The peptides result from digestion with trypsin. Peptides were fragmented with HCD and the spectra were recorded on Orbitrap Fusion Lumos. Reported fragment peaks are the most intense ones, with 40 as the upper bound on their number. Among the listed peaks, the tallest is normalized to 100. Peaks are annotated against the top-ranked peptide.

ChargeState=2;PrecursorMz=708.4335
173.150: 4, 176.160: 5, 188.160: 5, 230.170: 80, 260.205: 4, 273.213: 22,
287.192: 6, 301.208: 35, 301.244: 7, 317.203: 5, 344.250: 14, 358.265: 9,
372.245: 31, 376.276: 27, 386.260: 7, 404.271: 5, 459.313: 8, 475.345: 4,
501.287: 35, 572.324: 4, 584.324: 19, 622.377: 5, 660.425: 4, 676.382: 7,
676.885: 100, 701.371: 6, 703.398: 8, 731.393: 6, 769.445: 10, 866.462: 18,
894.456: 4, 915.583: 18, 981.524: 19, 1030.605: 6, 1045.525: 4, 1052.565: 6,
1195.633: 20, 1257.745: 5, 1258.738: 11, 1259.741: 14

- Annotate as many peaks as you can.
  376.276 is y1 +K[+229.1629] | 475.345 is y2 +V | 660.425 is y4 +NA | 915.583 is y7 +ALA | 1030.605 is y8 +N[+0.9840] | 287.192 is b1 +[+229.1629]-G | 386.260 is b2 +V | 501.287 is b3 +N[+0.9840] | 572.324 is b4 +A | 358.265 is a2 | 230.170 is cleaved tag

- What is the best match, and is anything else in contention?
  #1 [+229.1629]-GVN[+0.9840]ALANAVK[+229.1629]: 99%